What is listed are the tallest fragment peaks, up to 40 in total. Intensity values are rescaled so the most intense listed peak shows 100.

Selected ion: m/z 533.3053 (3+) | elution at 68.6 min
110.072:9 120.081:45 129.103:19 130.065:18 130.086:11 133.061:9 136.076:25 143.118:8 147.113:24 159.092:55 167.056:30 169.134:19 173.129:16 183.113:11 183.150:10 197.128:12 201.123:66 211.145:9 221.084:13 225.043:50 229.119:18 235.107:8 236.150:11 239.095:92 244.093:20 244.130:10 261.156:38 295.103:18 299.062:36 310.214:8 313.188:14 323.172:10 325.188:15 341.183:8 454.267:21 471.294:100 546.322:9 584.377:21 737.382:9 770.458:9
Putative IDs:
1. SGPVLLSSSWLPLNK: firm
Modifications: none
Formula: C74H120N18O21
Calculated mass: 1596.8875 Da
Error: +4.1 ppm
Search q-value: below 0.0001
Neutral mass: 1596.894 Da
Stretches of unproven order: S1-V4, L6-S9, P12-L13
Annotation:
110.072 9 none
120.081 45 none
129.103 19 y(1)-H2O
130.065 18 none
130.086 11 y(1)-NH3
133.061 9 none
136.076 25 none
143.118 8 none
147.113 24 y(1)
159.092 55 imm. W
167.056 30 none
169.134 19 none
173.129 16 none
183.113 11 none
183.150 10 none
197.128 12 none
201.123 66 none
211.145 9 none
221.084 13 none
225.043 50 none
229.119 18 none
235.107 8 none
236.150 11 y(4)++
239.095 92 none
244.093 20 none
244.130 10 y(2)-NH3
261.156 38 y(2)
295.103 18 none
299.062 36 none
310.214 8 PVL internal
313.188 14 a(4)
323.172 10 b(4)-H2O
325.188 15 PLN internal
341.183 8 b(4)
454.267 21 b(5)
471.294 100 y(4)
546.322 9 none
584.377 21 y(5)
737.382 9 none
770.458 9 y(6)

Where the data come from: Enzymatic digestion was performed using trypsin. Peptides were fragmented with HCD.